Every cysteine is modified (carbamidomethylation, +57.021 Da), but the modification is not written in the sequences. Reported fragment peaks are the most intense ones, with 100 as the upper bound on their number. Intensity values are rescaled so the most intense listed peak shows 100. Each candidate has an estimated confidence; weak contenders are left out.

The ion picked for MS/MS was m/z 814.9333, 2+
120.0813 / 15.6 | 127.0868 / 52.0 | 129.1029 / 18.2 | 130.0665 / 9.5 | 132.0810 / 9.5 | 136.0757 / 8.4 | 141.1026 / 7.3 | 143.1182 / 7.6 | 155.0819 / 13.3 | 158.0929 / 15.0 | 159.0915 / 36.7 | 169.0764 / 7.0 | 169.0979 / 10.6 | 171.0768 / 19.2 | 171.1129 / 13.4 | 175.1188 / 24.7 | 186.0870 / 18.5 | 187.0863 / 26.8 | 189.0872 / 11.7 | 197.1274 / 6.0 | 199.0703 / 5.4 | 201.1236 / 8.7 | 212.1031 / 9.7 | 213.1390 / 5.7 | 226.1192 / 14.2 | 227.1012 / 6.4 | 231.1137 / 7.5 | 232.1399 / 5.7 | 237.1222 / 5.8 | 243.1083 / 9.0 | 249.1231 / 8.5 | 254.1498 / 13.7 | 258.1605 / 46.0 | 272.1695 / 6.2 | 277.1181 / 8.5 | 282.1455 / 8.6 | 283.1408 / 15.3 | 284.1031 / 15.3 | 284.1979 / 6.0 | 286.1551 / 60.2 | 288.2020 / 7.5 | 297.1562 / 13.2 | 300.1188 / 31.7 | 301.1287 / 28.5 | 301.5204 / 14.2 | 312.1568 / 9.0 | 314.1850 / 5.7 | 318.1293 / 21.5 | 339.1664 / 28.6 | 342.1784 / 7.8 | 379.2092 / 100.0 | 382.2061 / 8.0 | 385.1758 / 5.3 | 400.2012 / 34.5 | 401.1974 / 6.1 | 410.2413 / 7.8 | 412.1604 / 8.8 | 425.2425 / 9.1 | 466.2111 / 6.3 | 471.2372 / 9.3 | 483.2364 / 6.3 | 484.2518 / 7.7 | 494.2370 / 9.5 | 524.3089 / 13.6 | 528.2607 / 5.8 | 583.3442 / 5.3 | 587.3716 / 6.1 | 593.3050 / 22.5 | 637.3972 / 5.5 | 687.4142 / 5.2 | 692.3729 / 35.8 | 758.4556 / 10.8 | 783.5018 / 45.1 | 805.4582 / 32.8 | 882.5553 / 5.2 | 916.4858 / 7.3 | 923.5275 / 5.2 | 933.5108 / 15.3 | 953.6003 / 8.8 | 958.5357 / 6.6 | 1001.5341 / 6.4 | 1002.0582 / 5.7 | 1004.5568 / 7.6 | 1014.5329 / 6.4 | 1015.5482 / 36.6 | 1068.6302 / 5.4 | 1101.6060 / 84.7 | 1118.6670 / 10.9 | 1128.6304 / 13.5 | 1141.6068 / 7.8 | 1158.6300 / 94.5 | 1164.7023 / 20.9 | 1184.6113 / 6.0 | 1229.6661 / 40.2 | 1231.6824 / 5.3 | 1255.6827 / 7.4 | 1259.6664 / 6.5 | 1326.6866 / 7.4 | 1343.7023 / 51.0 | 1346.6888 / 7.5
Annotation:
175.1188	y1 +R
379.2092	y3 +GF
494.2370	y4 +D
593.3050	y5 +V
692.3729	y6 +V
805.4582	y7 +L
933.5108	y8 +Q
1004.5568	y9 +A
1101.6060	y10 +P
1158.6300	y11 +G
1229.6661	y12 +A
1343.7023	y13 +N
286.1551	b2 +VW
400.2012	b3 +N
471.2372	b4 +A
528.2607	b5 +G
158.0929	y1-NH3
916.4858	y8-NH3
1141.6068	y11-NH3
1326.6866	y13-NH3
258.1605	a2
127.0868	int GP-CO
141.1026	int PA-CO
155.0819	int GP
169.0979	int PA
186.0870	int NA
226.1192	int AGP
243.1083	int NAG
297.1562	int PAQ
301.1287	int WN
410.2413	int PAQL
120.0813	imm. F
159.0915	imm. W
Rank 1: VWNAGPAQLVVDGFR (prob. 99%)
Modified residues: none | Elemental formula: C75H113N21O20 | Calculated monoisotopic mass: 1627.8471 Da | Mass error: +3.1 ppm | Backbone bonds with an ion: 12 of 14 | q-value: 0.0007

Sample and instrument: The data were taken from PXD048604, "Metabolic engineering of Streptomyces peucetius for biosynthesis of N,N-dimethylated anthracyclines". The analysed material came from Streptomyces peucetius subsp. caesius. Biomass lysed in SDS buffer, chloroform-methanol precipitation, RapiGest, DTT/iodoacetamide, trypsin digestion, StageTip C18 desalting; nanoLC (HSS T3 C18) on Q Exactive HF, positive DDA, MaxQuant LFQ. The protease here was trypsin. MS/MS on Q Exactive HF, fragmentation by HCD.